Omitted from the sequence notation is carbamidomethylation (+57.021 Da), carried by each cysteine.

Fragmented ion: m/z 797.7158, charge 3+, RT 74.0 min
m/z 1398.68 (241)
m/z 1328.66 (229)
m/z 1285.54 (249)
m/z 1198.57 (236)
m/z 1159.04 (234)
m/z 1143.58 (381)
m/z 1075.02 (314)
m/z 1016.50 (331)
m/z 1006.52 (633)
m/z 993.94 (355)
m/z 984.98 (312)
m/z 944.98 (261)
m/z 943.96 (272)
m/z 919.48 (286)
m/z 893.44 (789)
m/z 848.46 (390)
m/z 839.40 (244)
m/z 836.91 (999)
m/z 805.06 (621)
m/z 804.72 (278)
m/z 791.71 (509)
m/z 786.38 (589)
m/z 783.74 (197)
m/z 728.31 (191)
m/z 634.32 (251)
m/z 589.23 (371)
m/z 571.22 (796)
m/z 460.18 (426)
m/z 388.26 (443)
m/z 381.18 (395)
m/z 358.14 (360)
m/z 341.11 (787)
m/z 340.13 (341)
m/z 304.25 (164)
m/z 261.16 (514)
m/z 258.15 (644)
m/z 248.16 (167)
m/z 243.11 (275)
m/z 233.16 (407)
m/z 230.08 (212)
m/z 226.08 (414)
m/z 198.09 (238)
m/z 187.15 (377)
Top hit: QNDFTITNENAHSATIMDIQK
Probability: 99%
Modifications: none
Formula: C100H159N29O37S
Calculated monoisotopic mass: 2390.1172 Da
Explained intensity: 60%
Peak labels:
y3: 388.26
y5: 634.32
y7: 848.46
y8: 919.48
y9: 1006.52
y10: 1143.58
y12: 1328.66
y14 2+: 786.38
y15 2+: 836.91
y16 2+: 893.44
y17 2+: 943.96
y19 2+: 1075.02
b2: 243.11
b3: 358.14
y2-NH3: 258.15
b2-NH3: 226.08
b3-H2O: 340.13
b3-NH3: 341.11
b5-NH3: 589.23
b13-NH3 2+: 728.31
b18-NH3 2+: 993.94
precursor-H2O 3+: 791.71
int ND: 230.08

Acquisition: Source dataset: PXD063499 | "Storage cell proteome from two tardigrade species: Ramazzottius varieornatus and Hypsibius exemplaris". Species listed for the study: Ramazzottius varieornatus and Hypsibius exemplaris. Storage cells from 100 starved adults per replicate isolated in HBSS, filtered (35 µm), processed with iST kit (lysis, trypsin digestion); nanoLC C18 120 min gradient, Orbitrap Exploris 480 with FAIMS (CV -45/-60), DDA HCD. Conditions of this sample: material: storage cells; treatment: starved 48 h. enzyme=trypsin. MS instrument: Orbitrap Exploris 480 | fragmentation: HCD.